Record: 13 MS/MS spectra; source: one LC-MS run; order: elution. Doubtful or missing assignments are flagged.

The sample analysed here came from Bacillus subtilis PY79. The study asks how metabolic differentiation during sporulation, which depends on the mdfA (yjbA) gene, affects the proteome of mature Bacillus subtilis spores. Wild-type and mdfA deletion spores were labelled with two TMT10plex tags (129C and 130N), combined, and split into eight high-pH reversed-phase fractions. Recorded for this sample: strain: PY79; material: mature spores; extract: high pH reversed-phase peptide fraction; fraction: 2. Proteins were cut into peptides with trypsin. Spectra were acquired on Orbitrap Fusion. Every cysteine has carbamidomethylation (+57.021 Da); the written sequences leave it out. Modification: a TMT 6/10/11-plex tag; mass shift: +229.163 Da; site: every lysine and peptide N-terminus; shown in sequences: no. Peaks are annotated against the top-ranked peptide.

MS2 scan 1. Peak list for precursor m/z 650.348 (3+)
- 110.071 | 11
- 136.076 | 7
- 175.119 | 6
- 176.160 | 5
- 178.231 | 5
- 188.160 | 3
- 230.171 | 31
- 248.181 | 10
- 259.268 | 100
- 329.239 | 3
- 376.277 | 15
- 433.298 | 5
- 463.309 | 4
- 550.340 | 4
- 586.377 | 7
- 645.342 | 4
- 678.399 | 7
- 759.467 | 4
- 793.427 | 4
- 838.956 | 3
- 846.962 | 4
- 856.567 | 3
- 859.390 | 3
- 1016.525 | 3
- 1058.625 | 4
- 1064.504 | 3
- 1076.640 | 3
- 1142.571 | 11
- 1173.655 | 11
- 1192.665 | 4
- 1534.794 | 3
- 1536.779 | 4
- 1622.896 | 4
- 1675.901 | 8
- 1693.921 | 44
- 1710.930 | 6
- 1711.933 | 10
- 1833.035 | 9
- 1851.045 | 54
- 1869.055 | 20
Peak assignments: 376.277 y1; 463.309 y2; 550.340 y3; 678.399 y4; 793.427 y5; 1064.504 y8-H3PO4; 856.567 b4-H3PO4; 1058.625 b6-H3PO4; 1173.655 b7-H3PO4; 230.171 cleaved tag
What it could be: {"SLKS(ph)SDDQSSK": "45%", "SLKSS(ph)DDQSSK": "30%", "S(ph)LKSSDDQSSK": "15%"}
Positional isomers that this scan does not fully resolve.

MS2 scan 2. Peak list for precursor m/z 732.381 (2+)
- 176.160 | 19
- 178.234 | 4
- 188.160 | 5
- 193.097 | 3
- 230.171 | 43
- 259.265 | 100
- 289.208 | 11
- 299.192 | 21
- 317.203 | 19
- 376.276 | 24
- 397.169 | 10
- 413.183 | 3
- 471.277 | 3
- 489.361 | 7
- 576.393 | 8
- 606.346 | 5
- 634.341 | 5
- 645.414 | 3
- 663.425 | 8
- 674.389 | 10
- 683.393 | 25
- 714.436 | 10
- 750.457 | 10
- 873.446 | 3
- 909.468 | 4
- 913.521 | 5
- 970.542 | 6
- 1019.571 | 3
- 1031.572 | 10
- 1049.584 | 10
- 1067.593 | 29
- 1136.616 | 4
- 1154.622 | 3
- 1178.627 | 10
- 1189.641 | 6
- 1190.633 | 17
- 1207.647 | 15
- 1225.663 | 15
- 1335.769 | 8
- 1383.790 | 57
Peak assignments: 376.276 y1; 489.361 y2; 576.393 y3; 663.425 y4; 750.457 y5; 913.521 y6; 970.542 y7; 1067.593 y8; 397.169 b1; 645.414 y4-H2O; 1049.584 y8-H2O; 683.393 precursor-H3PO4^2+; 230.171 cleaved tag
What it could be: {"S(ph)PGYSSSIK": "99%"}

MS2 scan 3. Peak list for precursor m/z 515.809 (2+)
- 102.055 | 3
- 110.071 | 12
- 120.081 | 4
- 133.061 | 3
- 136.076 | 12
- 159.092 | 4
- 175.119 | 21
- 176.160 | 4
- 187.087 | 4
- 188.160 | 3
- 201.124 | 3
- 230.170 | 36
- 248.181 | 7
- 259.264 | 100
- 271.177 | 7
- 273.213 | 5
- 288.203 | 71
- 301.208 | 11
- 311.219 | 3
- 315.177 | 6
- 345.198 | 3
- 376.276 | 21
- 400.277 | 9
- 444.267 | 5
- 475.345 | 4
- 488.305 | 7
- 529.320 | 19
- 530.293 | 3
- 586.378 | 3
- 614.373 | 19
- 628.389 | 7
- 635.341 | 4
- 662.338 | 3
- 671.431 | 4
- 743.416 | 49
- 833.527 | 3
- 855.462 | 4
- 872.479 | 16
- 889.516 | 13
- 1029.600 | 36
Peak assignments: 175.119 y1; 288.203 y2; 301.208 b1; 400.277 b2; 529.320 b3; 628.389 b4; 743.416 b5; 271.177 y2-NH3; 273.213 a1; 102.055 imm E; 230.170 cleaved tag
What it could be: {"AVEVDLR": "85%", "anything else": "15%"}

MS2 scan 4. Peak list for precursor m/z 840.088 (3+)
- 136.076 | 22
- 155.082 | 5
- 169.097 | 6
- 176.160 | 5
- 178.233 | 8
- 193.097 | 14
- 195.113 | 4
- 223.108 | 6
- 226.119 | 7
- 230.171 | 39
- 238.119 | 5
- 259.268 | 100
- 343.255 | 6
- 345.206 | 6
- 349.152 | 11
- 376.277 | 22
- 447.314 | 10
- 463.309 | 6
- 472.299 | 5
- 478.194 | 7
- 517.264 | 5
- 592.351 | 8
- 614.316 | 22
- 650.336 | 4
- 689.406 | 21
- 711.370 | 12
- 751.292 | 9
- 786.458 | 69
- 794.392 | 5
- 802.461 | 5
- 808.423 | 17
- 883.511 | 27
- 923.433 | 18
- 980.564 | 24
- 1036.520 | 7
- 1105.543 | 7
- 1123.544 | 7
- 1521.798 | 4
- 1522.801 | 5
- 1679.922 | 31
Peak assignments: none made
What it could be: unassigned

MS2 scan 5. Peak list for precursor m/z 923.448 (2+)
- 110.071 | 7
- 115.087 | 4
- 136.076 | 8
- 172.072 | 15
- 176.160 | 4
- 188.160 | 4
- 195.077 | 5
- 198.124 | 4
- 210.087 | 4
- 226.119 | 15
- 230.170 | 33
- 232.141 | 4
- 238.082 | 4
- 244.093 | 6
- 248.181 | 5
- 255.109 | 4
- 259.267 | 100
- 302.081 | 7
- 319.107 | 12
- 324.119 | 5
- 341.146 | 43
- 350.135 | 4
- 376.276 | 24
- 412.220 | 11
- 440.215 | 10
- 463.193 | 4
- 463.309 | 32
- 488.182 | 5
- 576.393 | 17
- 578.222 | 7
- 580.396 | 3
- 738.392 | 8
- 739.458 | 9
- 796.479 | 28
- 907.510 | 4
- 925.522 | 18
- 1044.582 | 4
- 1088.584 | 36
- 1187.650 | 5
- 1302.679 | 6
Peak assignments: none made
What it could be: not identified

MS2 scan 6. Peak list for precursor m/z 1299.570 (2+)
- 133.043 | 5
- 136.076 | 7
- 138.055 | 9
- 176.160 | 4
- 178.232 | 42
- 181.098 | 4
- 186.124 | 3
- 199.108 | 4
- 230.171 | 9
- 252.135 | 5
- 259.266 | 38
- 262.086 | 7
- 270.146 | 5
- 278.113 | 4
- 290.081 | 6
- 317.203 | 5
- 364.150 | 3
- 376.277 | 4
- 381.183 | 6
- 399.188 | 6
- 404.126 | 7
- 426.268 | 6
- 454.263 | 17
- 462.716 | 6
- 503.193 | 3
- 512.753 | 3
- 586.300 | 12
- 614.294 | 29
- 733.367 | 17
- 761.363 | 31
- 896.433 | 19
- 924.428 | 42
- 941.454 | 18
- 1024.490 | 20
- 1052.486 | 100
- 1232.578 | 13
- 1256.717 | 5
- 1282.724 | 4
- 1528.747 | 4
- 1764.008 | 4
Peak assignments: 317.203 b1; 454.263 b2; 614.294 b3; 761.363 b4; 924.428 b5; 1052.486 b6; 364.150 y3-NH3; 1232.578 b8-H2O; 426.268 a2; 586.300 a3; 733.367 a4; 896.433 a5; 1024.490 a6; 181.098 internal-PT-H2O; 199.108 internal-PT; 252.135 internal-PTA-H2O; 262.086 internal-TC; 270.146 internal-PTA; 278.113 internal-YN; 290.081 internal-CE; 399.188 internal-PTAE; 404.126 internal-CEN; 503.193 internal-CENV; 133.043 imm C(cam); 136.076 imm Y; 230.171 cleaved tag
What it could be: {"SHCFYQPTAETCENVYNTF picked at isotope +1": "90%"}

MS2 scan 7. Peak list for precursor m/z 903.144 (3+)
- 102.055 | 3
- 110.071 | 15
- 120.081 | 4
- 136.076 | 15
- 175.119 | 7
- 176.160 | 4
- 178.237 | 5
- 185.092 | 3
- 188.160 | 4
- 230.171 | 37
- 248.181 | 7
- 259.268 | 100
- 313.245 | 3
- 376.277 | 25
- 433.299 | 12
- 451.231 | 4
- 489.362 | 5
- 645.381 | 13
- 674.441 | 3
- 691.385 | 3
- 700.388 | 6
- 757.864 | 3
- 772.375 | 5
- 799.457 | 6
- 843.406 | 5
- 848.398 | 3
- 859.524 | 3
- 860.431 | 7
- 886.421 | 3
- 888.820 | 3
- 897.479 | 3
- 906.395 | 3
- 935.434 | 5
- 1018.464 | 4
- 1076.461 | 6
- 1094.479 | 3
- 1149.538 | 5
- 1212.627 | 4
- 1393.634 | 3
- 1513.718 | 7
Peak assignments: none made
What it could be: unassigned

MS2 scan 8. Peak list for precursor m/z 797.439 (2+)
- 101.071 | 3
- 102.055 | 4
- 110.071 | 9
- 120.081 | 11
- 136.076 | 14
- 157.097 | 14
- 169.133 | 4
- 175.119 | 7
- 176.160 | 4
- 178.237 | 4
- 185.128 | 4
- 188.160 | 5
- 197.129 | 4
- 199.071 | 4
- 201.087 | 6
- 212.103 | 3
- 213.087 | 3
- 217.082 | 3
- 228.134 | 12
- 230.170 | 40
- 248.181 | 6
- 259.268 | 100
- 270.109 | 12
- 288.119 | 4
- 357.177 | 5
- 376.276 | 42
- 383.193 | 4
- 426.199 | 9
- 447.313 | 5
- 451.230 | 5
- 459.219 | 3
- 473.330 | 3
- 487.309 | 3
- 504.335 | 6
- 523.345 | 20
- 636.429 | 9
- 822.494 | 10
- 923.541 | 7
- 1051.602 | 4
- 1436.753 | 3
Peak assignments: none made
What it could be: unidentified

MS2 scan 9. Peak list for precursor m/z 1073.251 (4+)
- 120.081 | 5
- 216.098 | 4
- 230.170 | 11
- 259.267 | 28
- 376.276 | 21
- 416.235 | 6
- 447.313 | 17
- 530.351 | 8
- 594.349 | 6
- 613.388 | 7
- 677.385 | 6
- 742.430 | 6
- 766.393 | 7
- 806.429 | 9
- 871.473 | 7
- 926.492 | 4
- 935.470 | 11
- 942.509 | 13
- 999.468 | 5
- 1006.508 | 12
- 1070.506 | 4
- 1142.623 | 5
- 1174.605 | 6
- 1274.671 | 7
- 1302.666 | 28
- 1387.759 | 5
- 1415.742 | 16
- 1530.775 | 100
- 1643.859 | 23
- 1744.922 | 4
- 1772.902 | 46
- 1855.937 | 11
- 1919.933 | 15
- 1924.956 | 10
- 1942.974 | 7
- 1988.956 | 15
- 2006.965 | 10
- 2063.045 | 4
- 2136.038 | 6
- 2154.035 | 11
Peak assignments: 376.276 y1; 447.313 y2; 416.235 b2; 926.492 b6; 1174.605 b8; 1302.666 b9; 1415.742 b10; 1530.775 b11; 1643.859 b12; 1772.902 b13; 1274.671 a9; 1387.759 a10; 216.098 internal-SQ; 120.081 imm F; 230.170 cleaved tag
What it could be: {"ADRQPEFTQIDIEMSFMSQEDIMS(ph)LAEEMMAK": "30%", "ADRQPEFTQIDIEMS(ph)FMSQEDIMSLAEEMMAK": "30%", "ADRQPEFTQIDIEMSFMS(ph)QEDIMSLAEEMMAK": "25%"}
Positional isomers that this scan does not fully resolve.

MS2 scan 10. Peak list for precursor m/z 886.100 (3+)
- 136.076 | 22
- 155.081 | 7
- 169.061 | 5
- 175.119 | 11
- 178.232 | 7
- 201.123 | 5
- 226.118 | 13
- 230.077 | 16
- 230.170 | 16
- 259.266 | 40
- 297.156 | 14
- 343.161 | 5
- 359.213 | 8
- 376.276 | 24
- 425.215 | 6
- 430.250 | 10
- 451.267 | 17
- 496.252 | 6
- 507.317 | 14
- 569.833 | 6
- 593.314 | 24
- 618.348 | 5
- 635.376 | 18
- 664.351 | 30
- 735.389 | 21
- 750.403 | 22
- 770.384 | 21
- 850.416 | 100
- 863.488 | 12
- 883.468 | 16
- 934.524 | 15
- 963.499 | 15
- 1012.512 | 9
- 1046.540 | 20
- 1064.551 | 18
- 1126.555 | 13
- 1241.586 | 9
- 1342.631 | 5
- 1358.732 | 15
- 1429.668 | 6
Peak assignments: 175.119 y1; 451.267 y3; 770.384 y6; 883.468 y7; 1012.512 y8; 1126.555 y9; 359.213 b1; 430.250 b2; 593.314 b3; 664.351 b4; 735.389 b5; 850.416 b6; 963.499 b7; 1064.551 b8; 1046.540 b8-H2O; 136.076 imm Y; 230.170 cleaved tag
What it could be: {"EAYAADITYSTNNELGFDYLR picked at isotope +1": "90%"}

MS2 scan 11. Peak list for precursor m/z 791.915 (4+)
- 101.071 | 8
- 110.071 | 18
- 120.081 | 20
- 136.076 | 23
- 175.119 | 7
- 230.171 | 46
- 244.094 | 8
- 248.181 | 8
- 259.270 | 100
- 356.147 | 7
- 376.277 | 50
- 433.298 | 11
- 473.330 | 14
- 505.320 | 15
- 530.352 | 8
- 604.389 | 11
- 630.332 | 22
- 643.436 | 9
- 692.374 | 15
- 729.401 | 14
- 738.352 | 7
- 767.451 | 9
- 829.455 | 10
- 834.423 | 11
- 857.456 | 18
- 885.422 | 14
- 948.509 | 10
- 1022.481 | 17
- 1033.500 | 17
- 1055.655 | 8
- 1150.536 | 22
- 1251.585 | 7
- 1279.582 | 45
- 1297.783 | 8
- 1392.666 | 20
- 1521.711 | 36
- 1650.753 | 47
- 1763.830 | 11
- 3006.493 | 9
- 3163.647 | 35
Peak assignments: 376.277 y1; 505.320 y2; 604.389 y3; 767.451 y4; 630.332 b4; 729.401 b5; 857.456 b6; 356.147 internal-PEE; 101.071 imm Q; 136.076 imm Y; 230.171 cleaved tag
What it could be: {"DGDIVQIGTPEEILM(ox)NPSNEYVEK": "90%"}

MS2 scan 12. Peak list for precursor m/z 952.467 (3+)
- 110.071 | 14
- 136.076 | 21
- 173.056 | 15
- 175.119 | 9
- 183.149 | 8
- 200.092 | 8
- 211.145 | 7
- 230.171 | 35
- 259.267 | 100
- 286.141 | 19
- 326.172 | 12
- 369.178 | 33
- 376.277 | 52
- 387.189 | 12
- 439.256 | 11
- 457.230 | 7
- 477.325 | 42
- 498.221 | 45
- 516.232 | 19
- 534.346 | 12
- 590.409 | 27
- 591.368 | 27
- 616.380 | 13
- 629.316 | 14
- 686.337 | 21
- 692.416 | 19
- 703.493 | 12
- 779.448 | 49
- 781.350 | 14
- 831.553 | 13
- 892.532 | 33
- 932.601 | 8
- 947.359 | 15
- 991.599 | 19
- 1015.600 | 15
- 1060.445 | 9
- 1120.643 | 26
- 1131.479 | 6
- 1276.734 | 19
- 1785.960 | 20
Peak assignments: none made
What it could be: no confident match

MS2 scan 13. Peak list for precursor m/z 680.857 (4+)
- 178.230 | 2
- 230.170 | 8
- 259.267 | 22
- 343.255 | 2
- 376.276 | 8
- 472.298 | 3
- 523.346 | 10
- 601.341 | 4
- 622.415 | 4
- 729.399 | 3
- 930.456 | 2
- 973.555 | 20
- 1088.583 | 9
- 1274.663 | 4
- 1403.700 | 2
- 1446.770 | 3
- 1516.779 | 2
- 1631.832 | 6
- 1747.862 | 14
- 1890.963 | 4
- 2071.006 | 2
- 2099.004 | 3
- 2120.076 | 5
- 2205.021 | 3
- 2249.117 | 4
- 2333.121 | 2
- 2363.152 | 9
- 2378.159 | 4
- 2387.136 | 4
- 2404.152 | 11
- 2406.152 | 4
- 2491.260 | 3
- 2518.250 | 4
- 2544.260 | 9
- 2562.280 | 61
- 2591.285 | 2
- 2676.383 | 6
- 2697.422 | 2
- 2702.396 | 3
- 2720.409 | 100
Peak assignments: 376.276 y1; 523.346 y2; 622.415 y3; 2249.117 y18; 2378.159 y19; 343.255 b1; 472.298 b2; 2720.409 precursor; 230.170 cleaved tag
What it could be: {"IEGQT(ph)PSGVLEADYLSEVFK": "25%", "IEGQTPSGVLEADY(ph)LSEVFK": "15%", "anything else": "60%"}
Positional isomers that this scan does not fully resolve.